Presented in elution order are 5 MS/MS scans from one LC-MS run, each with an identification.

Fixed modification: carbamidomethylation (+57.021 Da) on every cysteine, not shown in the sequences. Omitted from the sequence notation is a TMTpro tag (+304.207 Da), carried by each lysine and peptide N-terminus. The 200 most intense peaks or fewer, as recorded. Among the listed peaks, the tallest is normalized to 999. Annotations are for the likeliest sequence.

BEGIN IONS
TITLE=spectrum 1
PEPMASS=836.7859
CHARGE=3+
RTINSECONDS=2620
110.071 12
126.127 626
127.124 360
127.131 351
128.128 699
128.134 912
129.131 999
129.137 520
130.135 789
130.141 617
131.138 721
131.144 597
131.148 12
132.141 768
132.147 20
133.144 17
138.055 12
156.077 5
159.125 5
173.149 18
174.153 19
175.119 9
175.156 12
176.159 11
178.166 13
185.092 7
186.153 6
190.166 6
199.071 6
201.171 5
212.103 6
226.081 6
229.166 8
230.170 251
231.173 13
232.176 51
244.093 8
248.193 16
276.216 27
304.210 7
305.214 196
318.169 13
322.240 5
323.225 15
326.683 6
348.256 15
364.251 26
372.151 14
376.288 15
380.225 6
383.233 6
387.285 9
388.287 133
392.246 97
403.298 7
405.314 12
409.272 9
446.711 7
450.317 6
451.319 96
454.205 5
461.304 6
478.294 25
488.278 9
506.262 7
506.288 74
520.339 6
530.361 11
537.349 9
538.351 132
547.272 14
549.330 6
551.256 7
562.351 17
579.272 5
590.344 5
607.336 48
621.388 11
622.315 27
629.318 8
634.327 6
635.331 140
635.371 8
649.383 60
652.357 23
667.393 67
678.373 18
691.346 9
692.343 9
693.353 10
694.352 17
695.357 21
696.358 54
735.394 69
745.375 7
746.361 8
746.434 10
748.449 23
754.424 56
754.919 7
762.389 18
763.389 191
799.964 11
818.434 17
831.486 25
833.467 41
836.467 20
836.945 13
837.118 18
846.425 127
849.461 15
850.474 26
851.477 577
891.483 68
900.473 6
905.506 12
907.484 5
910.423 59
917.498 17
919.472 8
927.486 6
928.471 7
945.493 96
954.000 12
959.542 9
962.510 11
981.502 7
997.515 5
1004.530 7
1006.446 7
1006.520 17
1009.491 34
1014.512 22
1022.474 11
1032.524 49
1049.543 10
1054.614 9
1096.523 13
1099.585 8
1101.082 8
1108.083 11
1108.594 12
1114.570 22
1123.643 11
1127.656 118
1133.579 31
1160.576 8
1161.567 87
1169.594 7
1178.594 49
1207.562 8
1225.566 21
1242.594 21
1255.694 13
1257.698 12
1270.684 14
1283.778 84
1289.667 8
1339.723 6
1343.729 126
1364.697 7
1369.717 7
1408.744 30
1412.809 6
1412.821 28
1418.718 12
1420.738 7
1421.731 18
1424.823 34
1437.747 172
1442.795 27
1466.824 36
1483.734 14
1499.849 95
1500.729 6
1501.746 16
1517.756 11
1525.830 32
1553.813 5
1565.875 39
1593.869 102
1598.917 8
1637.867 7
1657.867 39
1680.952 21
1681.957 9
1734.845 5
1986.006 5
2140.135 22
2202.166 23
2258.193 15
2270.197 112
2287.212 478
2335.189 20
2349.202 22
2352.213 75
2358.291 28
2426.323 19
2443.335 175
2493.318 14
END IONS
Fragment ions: 126.13 [tag reporter]; 127.12 [tag reporter]; 127.13 [tag reporter]; 128.13 [tag reporter]; 128.13 [tag reporter]; 129.13 [tag reporter]; 129.14 [tag reporter]; 130.14 [tag reporter]; 130.14 [tag reporter]; 131.14 [tag reporter]; 131.14 [tag reporter]; 131.15 [tag reporter]; 132.14 [tag reporter]; 132.15 [tag reporter]; 133.14 [tag reporter]; 305.21 [intact tag]; 364.25 [a1]; 372.15 [int NEQ]; 392.25 [b1]; 451.32 [y1]; 478.29 [a2]; 488.28 [b2-H2O]; 506.29 [b2]; 520.34 [y2-H2O]; 538.35 [y2]; 607.34 [a3]; 635.33 [b3]; 649.38 [y3-H2O]; 667.39 [y3]; 735.39 [a4]; 745.38 [b4-H2O]; 746.36 [b4-NH3]; 746.43 [int SEKP]; 748.45 [int VSEK]; 754.42 [y4]; 763.39 [b4]; 799.96 [y9²⁺]; 833.47 [y5-H2O]; 846.43 [b5-CH4SO]; 851.48 [y5]; 910.42 [b5]; 945.49 [b6-CH4SO]; 981.50 [a6]; 1009.49 [b6]; 1032.52 [b7-CH4SO]; 1096.52 [b7]; 1161.57 [b8-CH4SO]; 1207.56 [b8-H2O]; 1225.57 [b8]; 1283.78 [y6]; 1412.82 [y7]; 1499.85 [y8]; 1593.87 [b9-CH4SO]; 1598.92 [y9]; 1657.87 [b9]; 1681.96 [y10-CH4SO]
Best match: SNEQM[Oxidation]VSEKPSESK (confidence 99%)
PTMs: oxidation on M5; Precursor error: -0.0 ppm

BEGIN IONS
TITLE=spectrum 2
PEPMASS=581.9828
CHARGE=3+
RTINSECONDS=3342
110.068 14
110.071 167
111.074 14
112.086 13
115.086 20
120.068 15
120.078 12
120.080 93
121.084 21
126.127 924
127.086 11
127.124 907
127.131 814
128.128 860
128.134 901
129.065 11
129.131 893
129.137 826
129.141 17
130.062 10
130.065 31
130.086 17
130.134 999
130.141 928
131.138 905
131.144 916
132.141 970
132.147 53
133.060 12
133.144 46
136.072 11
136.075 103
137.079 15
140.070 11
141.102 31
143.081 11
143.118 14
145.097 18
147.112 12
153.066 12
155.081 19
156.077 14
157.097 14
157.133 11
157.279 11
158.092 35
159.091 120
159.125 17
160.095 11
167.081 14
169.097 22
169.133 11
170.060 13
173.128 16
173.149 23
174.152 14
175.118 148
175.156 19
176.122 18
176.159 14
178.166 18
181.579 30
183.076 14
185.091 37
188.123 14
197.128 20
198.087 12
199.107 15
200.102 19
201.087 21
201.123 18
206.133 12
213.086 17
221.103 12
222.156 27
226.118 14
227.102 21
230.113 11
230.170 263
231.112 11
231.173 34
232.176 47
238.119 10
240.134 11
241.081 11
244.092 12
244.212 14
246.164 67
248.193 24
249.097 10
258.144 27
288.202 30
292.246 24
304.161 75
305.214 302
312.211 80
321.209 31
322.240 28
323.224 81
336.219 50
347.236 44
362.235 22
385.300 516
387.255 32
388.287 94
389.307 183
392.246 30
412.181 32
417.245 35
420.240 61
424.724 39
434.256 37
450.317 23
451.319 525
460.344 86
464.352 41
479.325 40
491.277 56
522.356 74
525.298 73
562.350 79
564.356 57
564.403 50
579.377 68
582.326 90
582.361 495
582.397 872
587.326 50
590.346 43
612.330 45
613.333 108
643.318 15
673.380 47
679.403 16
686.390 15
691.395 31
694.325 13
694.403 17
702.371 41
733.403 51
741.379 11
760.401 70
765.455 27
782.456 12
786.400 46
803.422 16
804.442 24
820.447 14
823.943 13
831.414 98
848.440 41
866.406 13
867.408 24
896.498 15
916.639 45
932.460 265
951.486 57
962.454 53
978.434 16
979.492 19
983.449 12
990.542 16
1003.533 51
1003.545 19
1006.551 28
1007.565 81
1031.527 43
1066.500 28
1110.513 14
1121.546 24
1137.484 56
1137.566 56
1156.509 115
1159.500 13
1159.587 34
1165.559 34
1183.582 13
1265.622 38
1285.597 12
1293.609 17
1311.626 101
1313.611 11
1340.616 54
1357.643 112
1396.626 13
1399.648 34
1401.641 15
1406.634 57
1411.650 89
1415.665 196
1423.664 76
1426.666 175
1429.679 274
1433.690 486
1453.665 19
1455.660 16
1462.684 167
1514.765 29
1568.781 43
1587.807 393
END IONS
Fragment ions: 112.09 [Imm-R-NH3]; 126.13 [tag reporter]; 127.12 [tag reporter]; 127.13 [tag reporter]; 128.13 [tag reporter]; 128.13 [tag reporter]; 129.13 [tag reporter]; 129.14 [tag reporter]; 129.14 [tag reporter]; 130.13 [tag reporter]; 130.14 [tag reporter]; 131.14 [tag reporter]; 131.14 [tag reporter]; 132.14 [tag reporter]; 132.15 [tag reporter]; 133.14 [tag reporter]; 159.09 [Imm-W]; 160.10 [Imm-W M+1]; 305.21 [intact tag]; 424.72 [b4²⁺]; 434.26 [b1]; 451.32 [y1]; 562.35 [y2-NH3]; 579.38 [y2]; 702.37 [b3-NH3]; 765.46 [y3]; 820.45 [a4]; 831.41 [b4-NH3]; 848.44 [b4]; 896.50 [y4]; 962.45 [b5-NH3]; 1137.57 [a6]; 1165.56 [b6]; 1265.62 [a7]; 1293.61 [b7]
Best match: EREEMWQK (confidence 90%)
PTMs: only the fixed ones; Precursor error: -0.3 ppm

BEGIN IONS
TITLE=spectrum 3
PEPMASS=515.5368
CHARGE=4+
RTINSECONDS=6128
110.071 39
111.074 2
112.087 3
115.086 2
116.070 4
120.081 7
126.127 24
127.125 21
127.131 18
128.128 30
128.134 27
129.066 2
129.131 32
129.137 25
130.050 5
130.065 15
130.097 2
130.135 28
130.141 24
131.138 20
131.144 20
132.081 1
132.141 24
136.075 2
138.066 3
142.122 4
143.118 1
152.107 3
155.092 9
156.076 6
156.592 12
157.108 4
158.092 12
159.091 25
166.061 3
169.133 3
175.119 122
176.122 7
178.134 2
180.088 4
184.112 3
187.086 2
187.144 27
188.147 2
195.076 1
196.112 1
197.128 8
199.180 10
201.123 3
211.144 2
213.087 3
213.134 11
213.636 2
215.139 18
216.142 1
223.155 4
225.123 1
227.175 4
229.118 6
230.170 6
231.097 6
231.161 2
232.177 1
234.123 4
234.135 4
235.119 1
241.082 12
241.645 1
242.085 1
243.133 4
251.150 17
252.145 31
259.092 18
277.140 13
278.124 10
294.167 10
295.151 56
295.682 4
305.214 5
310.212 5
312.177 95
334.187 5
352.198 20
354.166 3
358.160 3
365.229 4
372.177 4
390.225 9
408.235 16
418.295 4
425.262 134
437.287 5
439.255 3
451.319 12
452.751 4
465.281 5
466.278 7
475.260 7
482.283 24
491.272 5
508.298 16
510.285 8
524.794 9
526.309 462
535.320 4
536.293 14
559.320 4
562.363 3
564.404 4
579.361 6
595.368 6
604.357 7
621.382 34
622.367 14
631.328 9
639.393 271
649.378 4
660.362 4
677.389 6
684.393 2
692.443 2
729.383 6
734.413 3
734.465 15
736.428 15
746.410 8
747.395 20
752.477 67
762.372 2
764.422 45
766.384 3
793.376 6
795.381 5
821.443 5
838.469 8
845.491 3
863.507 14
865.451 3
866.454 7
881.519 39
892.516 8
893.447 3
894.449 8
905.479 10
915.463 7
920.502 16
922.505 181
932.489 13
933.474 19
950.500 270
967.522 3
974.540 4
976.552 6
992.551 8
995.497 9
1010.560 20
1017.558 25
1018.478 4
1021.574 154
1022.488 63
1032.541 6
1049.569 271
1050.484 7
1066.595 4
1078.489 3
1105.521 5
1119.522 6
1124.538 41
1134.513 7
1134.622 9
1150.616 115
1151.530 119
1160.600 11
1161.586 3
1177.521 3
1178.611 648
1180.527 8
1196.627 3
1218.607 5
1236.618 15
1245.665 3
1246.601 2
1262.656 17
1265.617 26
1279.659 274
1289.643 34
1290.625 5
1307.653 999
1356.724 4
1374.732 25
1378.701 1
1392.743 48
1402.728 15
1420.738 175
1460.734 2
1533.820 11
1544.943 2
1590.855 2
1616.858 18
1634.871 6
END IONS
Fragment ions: 110.07 [Imm-H]; 111.07 [Imm-H M+1]; 112.09 [Imm-R-NH3]; 126.13 [tag reporter]; 127.13 [tag reporter]; 127.13 [tag reporter]; 128.13 [tag reporter]; 128.13 [tag reporter]; 129.13 [tag reporter]; 129.14 [tag reporter]; 130.14 [tag reporter]; 130.14 [tag reporter]; 131.14 [tag reporter]; 131.14 [tag reporter]; 132.14 [tag reporter]; 156.59 [y2²⁺]; 157.11 [y1-H2O]; 158.09 [y1-NH3]; 159.09 [Imm-W]; 175.12 [y1]; 176.12 [y1 M+1]; 187.14 [int LT-CO]; 188.15 [int LT-CO M+1]; 197.13 [int LT-H2O]; 199.18 [int LL-CO]; 201.12 [int VE-CO]; 213.13 [y3²⁺]; 213.64 [y3²⁺ M+1]; 215.14 [int LT]; 216.14 [int LT M+1]; 223.16 [int LH-CO]; 225.12 [int EL-H2O]; 227.18 [int LL]; 229.12 [int VE]; 231.10 [int EE-CO]; 231.16 [b1²⁺]; 241.08 [int EE-H2O]; 242.09 [int EE-H2O M+1]; 243.13 [int EL]; 251.15 [int LH]; 259.09 [int EE]; 294.17 [y2-H2O]; 295.15 [y2-NH3]; 295.68 [b2²⁺]; 305.21 [intact tag]; 312.18 [y2]; 334.19 [int TLH-H2O]; 352.20 [int TLH]; 354.17 [int EEL-H2O]; 358.16 [int VEE]; 372.18 [int EEL]; 408.24 [y3-NH3]; 425.26 [y3]; 465.28 [int LTLH]; 508.30 [y4-H2O]; 526.31 [y4]; 562.36 [a2]; 621.38 [y5-H2O]; 622.37 [y5-NH3]; 639.39 [y5]; 660.36 [b3-NH3]; 677.39 [b3]; 734.47 [y6-H2O]; 736.43 [a4]; 746.41 [b4-H2O]; 747.40 [b4-NH3]; 752.48 [y6]; 764.42 [b4]; 863.51 [y7-H2O]; 881.52 [y7]; 922.51 [a5]; 932.49 [b5-H2O]; 933.47 [b5-NH3]; 950.50 [b5]; 992.55 [y8-H2O]; 1010.56 [y8]; 1021.57 [a6]; 1032.54 [b6-NH3]; 1049.57 [b6]; 1150.62 [a7]; 1160.60 [b7-H2O]; 1161.59 [b7-NH3]; 1178.61 [b7]; 1279.66 [a8]; 1289.64 [b8-H2O]; 1290.63 [b8-NH3]; 1307.65 [b8]; 1392.74 [a9]; 1402.73 [b9-H2O]; 1420.74 [b9]; 1533.82 [b10]; 1616.86 [b11-H2O]; 1634.87 [b11]
Best match: RESSWVEELLTLHR (confidence 99%)
PTMs: only the fixed ones; Precursor error: -0.1 ppm

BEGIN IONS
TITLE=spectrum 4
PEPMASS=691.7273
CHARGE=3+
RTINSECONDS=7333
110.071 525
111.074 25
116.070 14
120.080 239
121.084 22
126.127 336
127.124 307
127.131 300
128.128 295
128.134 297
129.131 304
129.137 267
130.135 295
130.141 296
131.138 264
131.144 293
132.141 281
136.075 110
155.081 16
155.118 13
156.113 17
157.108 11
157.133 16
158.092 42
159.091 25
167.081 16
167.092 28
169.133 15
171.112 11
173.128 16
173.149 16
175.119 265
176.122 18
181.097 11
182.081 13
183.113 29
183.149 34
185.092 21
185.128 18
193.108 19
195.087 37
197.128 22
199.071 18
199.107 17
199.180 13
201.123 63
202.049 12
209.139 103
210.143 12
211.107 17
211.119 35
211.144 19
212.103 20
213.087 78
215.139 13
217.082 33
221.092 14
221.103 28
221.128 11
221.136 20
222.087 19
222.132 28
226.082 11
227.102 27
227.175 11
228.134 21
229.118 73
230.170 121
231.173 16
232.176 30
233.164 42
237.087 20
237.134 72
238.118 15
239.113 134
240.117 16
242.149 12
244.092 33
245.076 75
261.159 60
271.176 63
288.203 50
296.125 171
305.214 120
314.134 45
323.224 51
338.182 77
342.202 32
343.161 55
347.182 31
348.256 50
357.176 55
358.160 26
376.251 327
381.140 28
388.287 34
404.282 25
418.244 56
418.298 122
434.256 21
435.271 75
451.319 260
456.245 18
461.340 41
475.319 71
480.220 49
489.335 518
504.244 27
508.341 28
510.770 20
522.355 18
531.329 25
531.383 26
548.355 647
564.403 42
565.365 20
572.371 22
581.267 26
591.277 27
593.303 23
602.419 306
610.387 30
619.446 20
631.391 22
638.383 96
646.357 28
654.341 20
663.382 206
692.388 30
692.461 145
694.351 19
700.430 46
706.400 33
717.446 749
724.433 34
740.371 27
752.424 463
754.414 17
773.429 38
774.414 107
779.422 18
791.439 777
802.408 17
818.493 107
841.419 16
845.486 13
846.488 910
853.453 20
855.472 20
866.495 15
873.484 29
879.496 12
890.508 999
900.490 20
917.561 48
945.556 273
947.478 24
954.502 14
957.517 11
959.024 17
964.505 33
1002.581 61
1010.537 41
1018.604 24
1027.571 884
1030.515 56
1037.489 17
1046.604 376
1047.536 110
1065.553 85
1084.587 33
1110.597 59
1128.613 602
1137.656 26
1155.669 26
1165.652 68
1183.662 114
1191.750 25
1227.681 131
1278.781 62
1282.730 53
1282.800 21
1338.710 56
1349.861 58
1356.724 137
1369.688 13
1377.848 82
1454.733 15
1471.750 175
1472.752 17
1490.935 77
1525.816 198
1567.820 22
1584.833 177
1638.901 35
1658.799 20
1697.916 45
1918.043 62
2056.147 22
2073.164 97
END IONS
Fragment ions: 110.07 [Imm-H]; 111.07 [Imm-H M+1]; 120.08 [Imm-F]; 121.08 [Imm-F M+1]; 126.13 [tag reporter]; 127.12 [tag reporter]; 127.13 [tag reporter]; 128.13 [tag reporter]; 128.13 [tag reporter]; 129.13 [tag reporter]; 129.14 [tag reporter]; 130.14 [tag reporter]; 130.14 [tag reporter]; 131.14 [tag reporter]; 131.14 [tag reporter]; 132.14 [tag reporter]; 157.11 [y1-H2O]; 158.09 [y1-NH3]; 173.13 [int VT-CO]; 175.12 [y1]; 176.12 [y1 M+1]; 183.11 [int VT-H2O]; 199.18 [int IL-CO]; 201.12 [int VT]; 209.14 [int HV-CO]; 210.14 [int HV-CO M+1]; 211.12 [int TH-CO]; 217.08 [int DE-CO]; 221.10 [int TH-H2O]; 227.18 [int IL]; 228.13 [int VQ]; 229.12 [int LD]; 233.16 [int LF-CO]; 237.13 [int HV]; 239.11 [int TH]; 240.12 [int TH M+1]; 244.09 [int QD]; 245.08 [int DE]; 261.16 [int LF]; 271.18 [y2-NH3]; 288.20 [y2]; 305.21 [intact tag]; 338.18 [int VTH]; 342.20 [int ILD]; 343.16 [int VQD]; 348.26 [a1]; 357.18 [int QDL]; 358.16 [int LDE]; 376.25 [b1]; 418.24 [y3-NH3]; 435.27 [y3]; 456.25 [int VQDL]; 461.34 [a2]; 480.22 [int HVQD]; 489.34 [b2]; 504.24 [int QDLF]; 531.33 [y4-NH3]; 548.36 [y4]; 602.42 [b3]; 646.36 [y5-NH3]; 663.38 [y5]; 717.45 [b4]; 773.43 [y6-H2O]; 774.41 [y6-NH3]; 791.44 [y6]; 818.49 [a5]; 846.49 [b5]; 873.48 [y7-NH3]; 890.51 [y7]; 917.56 [a6]; 945.56 [b6]; 1010.54 [y8-NH3]; 1018.60 [a7]; 1027.57 [y8]; 1046.60 [b7]; 1110.60 [y9-H2O]; 1128.61 [y9]; 1155.67 [a8]; 1165.65 [b8-H2O]; 1183.66 [b8]; 1227.68 [y10]; 1282.73 [b9]; 1338.71 [y11-H2O]; 1356.72 [y11]; 1454.73 [y12-NH3]; 1471.75 [y12]; 1472.75 [y12 M+1]; 1525.82 [b11]; 1567.82 [y13-NH3]; 1584.83 [y13]; 1638.90 [b12]; 1697.92 [y14]; 2073.16 [p]
Best match: AILDEVTHVQDLFLR (confidence 99%)
PTMs: only the fixed ones; Precursor error: +0.5 ppm

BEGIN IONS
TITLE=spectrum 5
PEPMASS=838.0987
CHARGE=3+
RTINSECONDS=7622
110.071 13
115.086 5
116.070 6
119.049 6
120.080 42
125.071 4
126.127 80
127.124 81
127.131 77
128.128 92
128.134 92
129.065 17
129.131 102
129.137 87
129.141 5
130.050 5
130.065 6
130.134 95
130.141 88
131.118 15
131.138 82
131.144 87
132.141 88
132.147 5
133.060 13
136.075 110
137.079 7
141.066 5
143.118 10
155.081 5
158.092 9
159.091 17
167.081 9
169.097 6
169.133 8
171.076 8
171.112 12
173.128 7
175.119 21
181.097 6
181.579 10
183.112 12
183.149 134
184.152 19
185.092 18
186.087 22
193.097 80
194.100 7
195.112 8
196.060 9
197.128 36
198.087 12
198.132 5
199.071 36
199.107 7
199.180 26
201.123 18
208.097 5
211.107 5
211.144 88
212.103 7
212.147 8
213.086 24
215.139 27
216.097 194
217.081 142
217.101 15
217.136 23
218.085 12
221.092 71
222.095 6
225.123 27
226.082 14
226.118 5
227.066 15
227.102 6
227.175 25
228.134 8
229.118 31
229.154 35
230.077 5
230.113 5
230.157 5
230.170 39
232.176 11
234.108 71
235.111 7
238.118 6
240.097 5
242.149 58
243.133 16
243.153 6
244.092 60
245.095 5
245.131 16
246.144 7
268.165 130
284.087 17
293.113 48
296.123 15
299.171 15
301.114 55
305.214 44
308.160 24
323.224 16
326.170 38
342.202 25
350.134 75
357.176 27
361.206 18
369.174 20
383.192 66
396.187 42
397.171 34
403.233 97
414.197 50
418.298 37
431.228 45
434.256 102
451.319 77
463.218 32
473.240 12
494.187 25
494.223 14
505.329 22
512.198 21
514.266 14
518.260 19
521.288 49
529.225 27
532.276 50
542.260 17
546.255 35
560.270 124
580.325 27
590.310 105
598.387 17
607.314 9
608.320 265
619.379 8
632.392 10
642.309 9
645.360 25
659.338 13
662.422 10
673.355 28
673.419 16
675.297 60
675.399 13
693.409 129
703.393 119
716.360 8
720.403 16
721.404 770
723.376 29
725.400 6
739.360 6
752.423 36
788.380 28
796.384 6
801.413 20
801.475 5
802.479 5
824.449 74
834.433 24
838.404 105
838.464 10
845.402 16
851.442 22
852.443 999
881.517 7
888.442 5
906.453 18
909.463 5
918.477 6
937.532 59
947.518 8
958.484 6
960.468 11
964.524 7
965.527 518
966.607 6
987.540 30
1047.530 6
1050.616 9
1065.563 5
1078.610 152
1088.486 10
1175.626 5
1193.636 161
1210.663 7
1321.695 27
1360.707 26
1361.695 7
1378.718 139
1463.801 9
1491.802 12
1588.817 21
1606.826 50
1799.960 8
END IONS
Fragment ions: 126.13 [tag reporter]; 127.12 [tag reporter]; 127.13 [tag reporter]; 128.13 [tag reporter]; 128.13 [tag reporter]; 129.13 [tag reporter]; 129.14 [tag reporter]; 129.14 [tag reporter]; 130.13 [tag reporter]; 130.14 [tag reporter]; 131.14 [tag reporter]; 131.14 [tag reporter]; 132.14 [tag reporter]; 132.15 [tag reporter]; 136.08 [Imm-Y]; 137.08 [Imm-Y M+1]; 143.12 [int GL-CO]; 158.09 [int QG-CO]; 171.11 [int GL]; 173.13 [int SL-CO]; 183.11 [int SL-H2O]; 183.15 [int PL-CO]; 184.15 [int PL-CO M+1]; 185.09 [int DP-CO]; 186.09 [int QG]; 193.10 [int GY-CO]; 194.10 [int GY-CO M+1]; 199.18 [int LL-CO]; 201.12 [int SL]; 211.14 [int PL]; 212.15 [int PL M+1]; 213.09 [int DP]; 215.14 [int EI-CO]; 216.10 [y2-H2O]; 217.08 [y2-NH3]; 217.10 [y2-H2O M+1]; 217.14 [int LM-CO]; 218.09 [y2-NH3 M+1]; 221.09 [int GY]; 222.10 [int GY M+1]; 225.12 [int EI-H2O]; 227.18 [int LL]; 229.12 [int LD]; 234.11 [y2]; 235.11 [y2 M+1]; 242.15 [int IQ]; 243.13 [int EI]; 243.15 [int IQ M+1]; 244.09 [int DQ]; 245.10 [int DQ M+1]; 245.13 [int LM]; 268.17 [int PLG]; 293.11 [int YE]; 299.17 [int QGL]; 301.11 [int DQG]; 305.21 [intact tag]; 326.17 [int LDP]; 342.20 [int LLD]; 350.13 [int GYE]; 357.18 [int LDQ]; 383.19 [int GLDP]; 414.20 [int LDQG]; 431.23 [int PLGY]; 434.26 [b1]; 463.22 [int LGYE]; 473.24 [int MLLD]; 521.29 [b2]; 560.27 [int PLGYE]; 580.33 [a3]; 590.31 [b3-H2O]; 608.32 [b3]; 673.36 [int PLGYEI]; 693.41 [a4]; 703.39 [b4-H2O]; 721.40 [b4]; 824.45 [a5]; 834.43 [b5-H2O]; 852.44 [b5]; 888.44 [y8-H2O]; 906.45 [y8]; 937.53 [a6]; 947.52 [b6-H2O]; 965.53 [b6]; 1050.62 [a7]; 1078.61 [b7]; 1175.63 [b8-H2O]; 1193.64 [b8]; 1321.70 [b9]; 1360.71 [b10-H2O]; 1378.72 [b10]; 1463.80 [a11]; 1491.80 [b11]; 1588.82 [b12-H2O]; 1606.83 [b12]
Best match: ESSLMLLDQGLDPLGYEIQS (confidence 99%)
PTMs: only the fixed ones; Precursor error: +0.1 ppm

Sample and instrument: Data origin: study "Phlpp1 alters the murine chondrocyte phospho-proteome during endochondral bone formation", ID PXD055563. Taxonomy: Mus musculus. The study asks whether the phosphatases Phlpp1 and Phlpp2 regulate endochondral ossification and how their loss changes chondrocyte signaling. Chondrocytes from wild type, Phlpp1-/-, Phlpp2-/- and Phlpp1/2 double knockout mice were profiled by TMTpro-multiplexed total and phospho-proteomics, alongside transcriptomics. Experimental condition: material: chondrocytes; extract: total protein (unenriched); fraction: 10. Proteolysis was carried out with trypsin. Spectra were acquired on Orbitrap Fusion Lumos.